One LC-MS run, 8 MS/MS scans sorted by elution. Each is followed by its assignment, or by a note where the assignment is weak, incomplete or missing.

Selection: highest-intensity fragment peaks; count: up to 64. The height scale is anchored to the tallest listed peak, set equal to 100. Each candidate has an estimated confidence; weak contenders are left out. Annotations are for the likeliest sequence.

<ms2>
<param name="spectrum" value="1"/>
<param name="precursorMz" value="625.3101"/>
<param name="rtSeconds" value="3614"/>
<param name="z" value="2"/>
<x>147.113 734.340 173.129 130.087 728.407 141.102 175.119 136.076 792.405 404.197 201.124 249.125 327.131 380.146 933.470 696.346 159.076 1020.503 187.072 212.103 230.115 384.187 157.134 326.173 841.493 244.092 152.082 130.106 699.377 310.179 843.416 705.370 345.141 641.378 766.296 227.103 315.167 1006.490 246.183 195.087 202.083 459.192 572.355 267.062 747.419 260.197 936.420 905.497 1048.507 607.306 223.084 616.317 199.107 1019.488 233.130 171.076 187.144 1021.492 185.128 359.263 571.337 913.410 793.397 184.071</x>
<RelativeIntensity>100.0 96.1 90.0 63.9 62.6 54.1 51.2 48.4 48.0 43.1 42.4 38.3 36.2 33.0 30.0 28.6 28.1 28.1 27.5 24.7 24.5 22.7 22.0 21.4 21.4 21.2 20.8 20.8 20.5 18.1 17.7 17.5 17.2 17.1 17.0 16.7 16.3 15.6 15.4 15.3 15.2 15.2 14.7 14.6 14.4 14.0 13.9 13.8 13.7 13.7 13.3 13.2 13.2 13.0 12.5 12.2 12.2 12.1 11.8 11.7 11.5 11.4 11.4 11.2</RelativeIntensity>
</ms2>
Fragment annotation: 175.119 = y1 +R, 705.370 = y6, 792.405 = y7 +S, 905.497 = y8 +I, 187.072 = b2 +DA, 244.092 = b3 +G, 345.141 = b4 +T, 404.197 = y3-NH3, 641.378 = y6-CH4SO, 728.407 = y7-CH4SO, 841.493 = y8-CH4SO, 327.131 = b4-H2O, 159.076 = a2, 616.317 = prec-H2O++
Possible identities: {"DAGTISGLNVM[Oxidation]R": "25%", "SLNSIPTMEEK picked at isotope +1": "25%", "something else": "50%"}
The fragments do not clearly separate these candidates.
Observed mass: 1248.606 Da

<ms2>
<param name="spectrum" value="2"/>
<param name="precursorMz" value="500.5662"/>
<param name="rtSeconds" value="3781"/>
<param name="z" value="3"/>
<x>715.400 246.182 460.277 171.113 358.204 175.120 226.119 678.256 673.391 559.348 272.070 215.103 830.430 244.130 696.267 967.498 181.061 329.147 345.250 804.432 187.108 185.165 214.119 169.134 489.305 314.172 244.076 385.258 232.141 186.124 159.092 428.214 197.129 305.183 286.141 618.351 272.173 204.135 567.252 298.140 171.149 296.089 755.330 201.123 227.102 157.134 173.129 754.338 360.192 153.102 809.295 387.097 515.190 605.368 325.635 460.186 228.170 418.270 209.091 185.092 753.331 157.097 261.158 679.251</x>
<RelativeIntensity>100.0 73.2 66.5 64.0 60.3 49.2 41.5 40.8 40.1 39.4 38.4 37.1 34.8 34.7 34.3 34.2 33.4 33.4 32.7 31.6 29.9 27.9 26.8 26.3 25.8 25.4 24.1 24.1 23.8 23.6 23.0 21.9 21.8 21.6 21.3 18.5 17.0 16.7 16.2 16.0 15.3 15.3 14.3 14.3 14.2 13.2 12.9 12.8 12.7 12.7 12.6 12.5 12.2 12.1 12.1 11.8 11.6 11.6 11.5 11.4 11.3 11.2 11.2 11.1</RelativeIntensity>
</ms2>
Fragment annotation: 246.182 = y2 +VK, 345.250 = y3 +V, 173.129 = y3++, 460.277 = y4 +D, 559.348 = y5 +V, 673.391 = y6 +N, 804.432 = y7 +M, 967.498 = y8 +Y, 696.267 = b5, 228.170 = y2-H2O, 272.070 = b2-H2O, 387.097 = b3-H2O, 515.190 = b4-H2O, 678.256 = b5-H2O, 809.295 = b6-H2O, 314.172 = int VDV, 329.147 = int NVD, 428.214 = int NVDV, 460.186 = int MNVD
Possible identities: {"[Acetyl]-SC[Carbamidomethyl]DKYMNVDVVK": "90%"}
Calculated mass: 1498.6796 Da
Explained intensity: 35%
Observed mass: 1498.677 Da

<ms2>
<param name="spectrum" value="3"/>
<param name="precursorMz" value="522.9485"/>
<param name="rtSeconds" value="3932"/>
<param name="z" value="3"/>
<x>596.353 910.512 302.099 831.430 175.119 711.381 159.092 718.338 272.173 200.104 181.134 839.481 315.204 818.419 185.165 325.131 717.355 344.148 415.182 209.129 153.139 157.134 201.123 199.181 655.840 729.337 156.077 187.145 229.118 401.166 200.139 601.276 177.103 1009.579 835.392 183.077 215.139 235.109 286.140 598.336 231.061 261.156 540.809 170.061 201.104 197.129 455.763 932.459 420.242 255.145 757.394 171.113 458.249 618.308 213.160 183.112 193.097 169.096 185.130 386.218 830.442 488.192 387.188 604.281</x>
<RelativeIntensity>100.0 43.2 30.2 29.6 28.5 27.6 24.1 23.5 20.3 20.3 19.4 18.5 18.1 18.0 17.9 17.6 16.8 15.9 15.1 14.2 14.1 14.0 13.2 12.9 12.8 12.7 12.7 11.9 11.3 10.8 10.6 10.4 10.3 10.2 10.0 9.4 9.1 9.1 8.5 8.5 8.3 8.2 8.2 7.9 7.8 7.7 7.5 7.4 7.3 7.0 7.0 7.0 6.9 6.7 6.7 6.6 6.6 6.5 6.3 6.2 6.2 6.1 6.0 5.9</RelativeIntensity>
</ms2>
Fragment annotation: 175.119 = y1 +R, 272.173 = y2 +P, 386.218 = y3 +N, 596.353 = y5 +PL, 711.381 = y6 +D, 839.481 = y7 +K, 420.242 = y7++, 910.512 = y8 +A, 455.763 = y8++, 1009.579 = y9 +V, 540.809 = y10++ +A, 655.840 = y12++ +DD, 255.145 = y2-NH3, 286.140 = int DAV, 302.099 = int DDA, 344.148 = int LDD, 401.166 = int DDAV, 415.182 = int ALDD
Possible identities: {"AALDDAVAKDPLNPR picked at isotope +1": "99%"}
Calculated mass: 1564.8209 Da
Explained intensity: 42%
Observed mass: 1565.824 Da (M+1 peak)

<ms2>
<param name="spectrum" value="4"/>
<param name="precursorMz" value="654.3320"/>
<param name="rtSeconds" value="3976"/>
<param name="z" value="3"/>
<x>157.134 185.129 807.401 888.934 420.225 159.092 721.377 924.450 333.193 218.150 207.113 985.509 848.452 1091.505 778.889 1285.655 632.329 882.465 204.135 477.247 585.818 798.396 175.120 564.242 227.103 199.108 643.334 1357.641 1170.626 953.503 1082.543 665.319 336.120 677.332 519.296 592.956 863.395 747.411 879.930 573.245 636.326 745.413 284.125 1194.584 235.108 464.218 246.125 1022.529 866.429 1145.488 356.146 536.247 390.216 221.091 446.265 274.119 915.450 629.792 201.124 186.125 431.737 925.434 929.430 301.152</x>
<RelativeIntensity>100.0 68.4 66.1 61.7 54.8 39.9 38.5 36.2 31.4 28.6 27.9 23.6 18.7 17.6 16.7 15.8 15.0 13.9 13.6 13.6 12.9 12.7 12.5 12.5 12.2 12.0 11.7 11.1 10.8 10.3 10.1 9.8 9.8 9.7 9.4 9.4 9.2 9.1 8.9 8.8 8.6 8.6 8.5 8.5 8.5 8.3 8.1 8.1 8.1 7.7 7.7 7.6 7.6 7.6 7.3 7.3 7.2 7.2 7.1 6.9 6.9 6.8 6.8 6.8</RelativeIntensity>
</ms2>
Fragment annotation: 333.193 = y2 +WK, 420.225 = y3 +S, 519.296 = y4 +V, 747.411 = y6 +DL, 848.452 = y7 +T, 985.509 = y8 +H, 1170.626 = y9 +K[Carbamidomethyl], 585.818 = y9++, 1285.655 = y10 +D, 643.334 = y10++, 721.377 = y12++ +GV, 778.889 = y13++ +D, 807.401 = y14++ +G, 888.934 = y15++ +Y, 592.956 = y15+++, 924.450 = y16++ +A, 185.129 = b2 +IA, 798.396 = y14-H2O++, 879.930 = y15-H2O++, 915.450 = y16-H2O++, 157.134 = a2, 207.113 = int AY-CO, 221.091 = int YG, 235.108 = int AY, 246.125 = int SW-CO, 274.119 = int SW, 301.152 = int DK[Carbamidomethyl], 336.120 = int YGD, 159.092 = imm W
Possible identities: {"IAYGDGVDK[Carbamidomethyl]HTDLVSWK": "75%", "something else": "25%"}
Observed mass: 1959.974 Da

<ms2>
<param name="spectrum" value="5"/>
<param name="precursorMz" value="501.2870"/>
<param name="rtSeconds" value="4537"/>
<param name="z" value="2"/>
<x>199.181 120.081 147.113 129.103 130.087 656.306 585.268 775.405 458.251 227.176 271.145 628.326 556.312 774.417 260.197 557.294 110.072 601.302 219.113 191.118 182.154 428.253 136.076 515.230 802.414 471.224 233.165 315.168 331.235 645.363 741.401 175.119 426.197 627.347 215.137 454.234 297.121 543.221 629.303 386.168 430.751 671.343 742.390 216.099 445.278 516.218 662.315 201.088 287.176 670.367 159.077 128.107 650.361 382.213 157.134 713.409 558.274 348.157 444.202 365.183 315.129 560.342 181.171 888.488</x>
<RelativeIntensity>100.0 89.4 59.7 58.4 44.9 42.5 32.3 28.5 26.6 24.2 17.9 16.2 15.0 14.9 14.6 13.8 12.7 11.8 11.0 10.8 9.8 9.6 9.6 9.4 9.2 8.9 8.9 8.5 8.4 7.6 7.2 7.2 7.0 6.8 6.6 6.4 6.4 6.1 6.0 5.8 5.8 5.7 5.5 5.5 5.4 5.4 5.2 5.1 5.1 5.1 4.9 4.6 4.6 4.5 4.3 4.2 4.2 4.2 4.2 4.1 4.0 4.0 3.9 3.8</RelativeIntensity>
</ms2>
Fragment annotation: 147.113 = y1 +K, 260.197 = y2 +I, 331.235 = y3 +A, 428.253 = y4 +N[Ammonia-loss], 557.294 = y5 +E, 628.326 = y6 +A, 775.405 = y7 +F, 888.488 = y8 +I, 227.176 = b2 +LI, 445.278 = b4 +FA, 671.343 = b6 +EN[Ammonia-loss], 742.390 = b7 +A, 129.103 = y1-H2O, 130.087 = y1-NH3, 556.312 = b5-H2O, 199.181 = a2, 191.118 = int FA-CO, 201.088 = int AE, 219.113 = int FA, 348.157 = int FAE, 120.081 = imm F
Possible identities: {"LIFAEN[Ammonia-loss]AIK": "70%", "something else": "30%"}
Observed mass: 1000.559 Da

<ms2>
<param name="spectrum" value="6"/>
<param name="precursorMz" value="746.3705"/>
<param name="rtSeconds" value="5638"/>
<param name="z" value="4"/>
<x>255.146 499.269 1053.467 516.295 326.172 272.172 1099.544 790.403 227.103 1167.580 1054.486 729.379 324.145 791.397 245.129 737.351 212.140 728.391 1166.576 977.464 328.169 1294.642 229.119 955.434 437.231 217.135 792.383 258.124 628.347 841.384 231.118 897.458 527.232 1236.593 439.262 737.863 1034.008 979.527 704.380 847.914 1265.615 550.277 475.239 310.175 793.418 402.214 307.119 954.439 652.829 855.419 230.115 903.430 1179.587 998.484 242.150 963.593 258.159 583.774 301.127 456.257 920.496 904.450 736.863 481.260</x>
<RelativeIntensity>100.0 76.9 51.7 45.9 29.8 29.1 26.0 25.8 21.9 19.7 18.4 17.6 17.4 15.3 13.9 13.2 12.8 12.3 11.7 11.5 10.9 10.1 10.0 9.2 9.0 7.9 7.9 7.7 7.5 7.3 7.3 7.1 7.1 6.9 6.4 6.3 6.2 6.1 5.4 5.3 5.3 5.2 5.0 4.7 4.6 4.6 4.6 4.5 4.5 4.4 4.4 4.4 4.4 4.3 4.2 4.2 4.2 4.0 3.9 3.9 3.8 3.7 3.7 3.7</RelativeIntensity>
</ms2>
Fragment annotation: 1099.544 = y8, 550.277 = y8++, 1236.593 = y9 +H, 790.403 = y12++ +PVF, 847.914 = y13++ +D, 897.458 = y14++ +V, 977.464 = y15++ +C[Carbamidomethyl], 1034.008 = y16++ +I, 903.430 = b22+++
Possible identities: {"SLAWVETQIC[Carbamidomethyl]VDPVFHPHYQHYVR picked at isotope +1": "90%"}
Calculated mass: 2980.4443 Da
Explained intensity: 12%
Observed mass: 2981.453 Da (M+1 peak)

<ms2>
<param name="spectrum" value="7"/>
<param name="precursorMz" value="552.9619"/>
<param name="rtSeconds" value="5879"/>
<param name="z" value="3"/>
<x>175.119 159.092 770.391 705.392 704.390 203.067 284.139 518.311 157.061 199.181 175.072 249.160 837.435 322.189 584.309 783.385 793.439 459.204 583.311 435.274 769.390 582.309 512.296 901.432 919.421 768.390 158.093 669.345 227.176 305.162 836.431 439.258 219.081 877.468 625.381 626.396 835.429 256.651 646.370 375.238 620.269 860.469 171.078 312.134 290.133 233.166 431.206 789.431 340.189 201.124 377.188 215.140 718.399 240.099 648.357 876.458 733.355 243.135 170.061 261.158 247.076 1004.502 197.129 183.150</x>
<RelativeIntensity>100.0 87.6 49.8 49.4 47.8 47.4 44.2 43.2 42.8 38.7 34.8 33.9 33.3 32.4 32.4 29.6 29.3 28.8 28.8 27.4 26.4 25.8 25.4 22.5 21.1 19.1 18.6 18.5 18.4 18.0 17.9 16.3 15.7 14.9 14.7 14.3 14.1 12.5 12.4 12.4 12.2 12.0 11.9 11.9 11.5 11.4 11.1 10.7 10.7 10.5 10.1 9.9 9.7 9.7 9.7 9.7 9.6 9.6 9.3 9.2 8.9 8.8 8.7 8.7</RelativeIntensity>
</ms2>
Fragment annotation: 175.119 = y1 +R, 375.238 = y3 +SI, 512.296 = y4 +H, 256.651 = y4++, 625.381 = y5 +I, 648.357 = y11++, 620.269 = b4, 733.355 = b5 +L, 919.421 = b7 +EG, 158.093 = y1-NH3
Possible identities: {"[Acetyl]-RYEELEGIIHSIR": "45%", "something else": "55%"}
Observed mass: 1655.864 Da

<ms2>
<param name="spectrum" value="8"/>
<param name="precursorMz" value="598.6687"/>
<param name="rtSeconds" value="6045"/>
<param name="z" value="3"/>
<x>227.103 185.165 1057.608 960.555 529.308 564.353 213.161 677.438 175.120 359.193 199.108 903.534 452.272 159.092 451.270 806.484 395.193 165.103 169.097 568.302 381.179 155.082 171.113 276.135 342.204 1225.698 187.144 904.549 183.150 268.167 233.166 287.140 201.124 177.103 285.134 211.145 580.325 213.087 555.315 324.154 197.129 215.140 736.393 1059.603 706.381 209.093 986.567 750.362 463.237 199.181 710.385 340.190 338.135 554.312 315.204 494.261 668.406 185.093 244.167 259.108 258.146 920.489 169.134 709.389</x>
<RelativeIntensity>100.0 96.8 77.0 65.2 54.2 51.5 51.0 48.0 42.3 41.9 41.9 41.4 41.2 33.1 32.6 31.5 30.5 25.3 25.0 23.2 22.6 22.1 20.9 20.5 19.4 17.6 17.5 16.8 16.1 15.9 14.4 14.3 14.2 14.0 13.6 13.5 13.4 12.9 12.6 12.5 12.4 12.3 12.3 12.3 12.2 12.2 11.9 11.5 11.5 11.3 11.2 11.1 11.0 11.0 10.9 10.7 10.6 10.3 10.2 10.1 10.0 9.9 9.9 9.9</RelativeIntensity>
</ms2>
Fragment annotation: 175.120 = y1 +R, 451.270 = y3 +YL, 564.353 = y4 +I, 677.438 = y5 +I, 806.484 = y6 +E, 903.534 = y7 +P, 452.272 = y7++, 960.555 = y8 +G, 1057.608 = y9 +P, 529.308 = y9++, 1225.698 = y11 +PA, 213.161 = b2 +VI, 342.204 = b3 +E, 568.302 = b5 +PE, 736.393 = b7 +PA, 185.165 = a2, 155.082 = int PG, 169.097 = int PA, 199.108 = int EP-CO, 209.093 = int EP-H2O, 227.103 = int EP, 324.154 = int PEP, 340.190 = int IEP, 381.179 = int PGPE, 395.193 = int PEPA, 494.261 = int PGPEI
Possible identities: {"VIEPEPAPGPEIIYLR picked at isotope +1": "99%"}
Calculated mass: 1791.9771 Da
Explained intensity: 64%
Observed mass: 1792.984 Da (M+1 peak)

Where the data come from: The material is from Bombyx mori. Sample details: material: whole animal; time: pupa, day 3 post-pupation; stage: pupa. Digested with trypsin. Mass spectrometer: Orbitrap Exploris 480. Fragmentation method: HCD.